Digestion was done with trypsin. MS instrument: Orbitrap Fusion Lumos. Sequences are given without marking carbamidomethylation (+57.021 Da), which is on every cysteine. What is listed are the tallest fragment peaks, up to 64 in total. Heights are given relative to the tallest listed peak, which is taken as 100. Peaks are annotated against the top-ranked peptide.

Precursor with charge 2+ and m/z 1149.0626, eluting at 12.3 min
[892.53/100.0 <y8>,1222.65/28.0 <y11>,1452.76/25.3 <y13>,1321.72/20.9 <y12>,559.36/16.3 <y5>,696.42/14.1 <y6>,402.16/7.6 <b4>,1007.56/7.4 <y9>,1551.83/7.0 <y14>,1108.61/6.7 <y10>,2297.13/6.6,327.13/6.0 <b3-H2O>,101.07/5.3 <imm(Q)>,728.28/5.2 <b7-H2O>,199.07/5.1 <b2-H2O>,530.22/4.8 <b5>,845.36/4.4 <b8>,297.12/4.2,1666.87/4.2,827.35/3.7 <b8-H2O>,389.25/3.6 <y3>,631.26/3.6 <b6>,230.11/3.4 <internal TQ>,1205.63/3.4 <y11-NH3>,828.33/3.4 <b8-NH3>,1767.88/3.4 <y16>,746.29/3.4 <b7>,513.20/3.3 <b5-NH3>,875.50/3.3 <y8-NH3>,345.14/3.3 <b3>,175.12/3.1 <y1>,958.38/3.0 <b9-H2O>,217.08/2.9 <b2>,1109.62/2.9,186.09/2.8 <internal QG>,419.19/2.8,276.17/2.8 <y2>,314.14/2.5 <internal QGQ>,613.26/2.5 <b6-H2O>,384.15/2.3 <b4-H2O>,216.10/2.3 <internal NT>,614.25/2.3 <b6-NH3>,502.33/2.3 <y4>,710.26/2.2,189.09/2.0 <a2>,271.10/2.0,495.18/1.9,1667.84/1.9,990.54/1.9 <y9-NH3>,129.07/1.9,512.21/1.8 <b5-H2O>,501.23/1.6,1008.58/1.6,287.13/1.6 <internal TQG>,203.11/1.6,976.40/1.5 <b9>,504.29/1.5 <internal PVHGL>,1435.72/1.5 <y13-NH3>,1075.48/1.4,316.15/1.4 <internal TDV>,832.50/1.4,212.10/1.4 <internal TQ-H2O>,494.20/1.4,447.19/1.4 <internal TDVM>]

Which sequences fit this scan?
* DTQGQTDVMVNTDPVHGLLTR (prob. 0.99)

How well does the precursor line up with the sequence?
The theoretical value, m/z 1149.0632, yields a relative error of -0.5 ppm.

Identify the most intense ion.
That's y8 at m/z 892.53, in other words the last 8 residues (PVHGLLTR), charge 1+.

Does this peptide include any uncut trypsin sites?
Zero.

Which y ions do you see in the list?
y1, y2, y3, y4, y5, y6, y8, y9, y10, y11, y12, y13, y14 and y16.